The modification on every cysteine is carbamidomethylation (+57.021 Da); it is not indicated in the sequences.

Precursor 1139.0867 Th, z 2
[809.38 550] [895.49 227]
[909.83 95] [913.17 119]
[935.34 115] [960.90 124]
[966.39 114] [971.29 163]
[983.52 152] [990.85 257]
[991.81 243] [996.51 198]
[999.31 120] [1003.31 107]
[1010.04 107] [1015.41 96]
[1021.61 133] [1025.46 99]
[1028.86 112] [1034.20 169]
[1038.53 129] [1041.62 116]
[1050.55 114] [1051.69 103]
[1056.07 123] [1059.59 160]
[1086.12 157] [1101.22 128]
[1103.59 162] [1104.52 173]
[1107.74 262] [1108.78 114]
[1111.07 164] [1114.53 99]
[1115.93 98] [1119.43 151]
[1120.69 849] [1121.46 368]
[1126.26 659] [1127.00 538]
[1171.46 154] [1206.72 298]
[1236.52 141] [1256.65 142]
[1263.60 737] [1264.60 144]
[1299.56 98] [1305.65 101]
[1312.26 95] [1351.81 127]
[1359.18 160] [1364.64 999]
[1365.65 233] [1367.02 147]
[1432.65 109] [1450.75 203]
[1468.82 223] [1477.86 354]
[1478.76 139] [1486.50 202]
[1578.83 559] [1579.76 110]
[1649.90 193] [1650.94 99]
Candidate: ASLQDLATLTGGQLVSEELGM(ox)K
Est. probability: 99%
Other possibilities: -
Modifications: oxidation on M21; Monoisotopic mass: 2276.1570 Da; Explained intensity: 42%; Bond coverage: 9 of 21; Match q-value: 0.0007
Identified fragments: 809.38 y7; 895.49 b9-H2O; 996.51 b10-H2O; 1021.61 y9; 1103.59 y21^2+; 1206.72 y11; 1256.65 b13; 1263.60 y12; 1264.60 y12 13C; 1351.81 b14-H2O; 1364.64 y13; 1365.65 y13 13C; 1450.75 b15-H2O; 1468.82 b15; 1477.86 y14; 1478.76 y14 13C; 1578.83 y15; 1579.76 y15 13C; 1649.90 y16; 1650.94 y16 13C

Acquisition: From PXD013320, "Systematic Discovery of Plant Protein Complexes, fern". The sample was obtained from Ceratopteris richardii. Recorded for this sample: run type: fraction series; material: frond extract; extract: native extract, size exclusion chromatography. Cleaved with trypsin. MS/MS acquired on Orbitrap Fusion. Fragment m/z values are accurate only to about 0.5.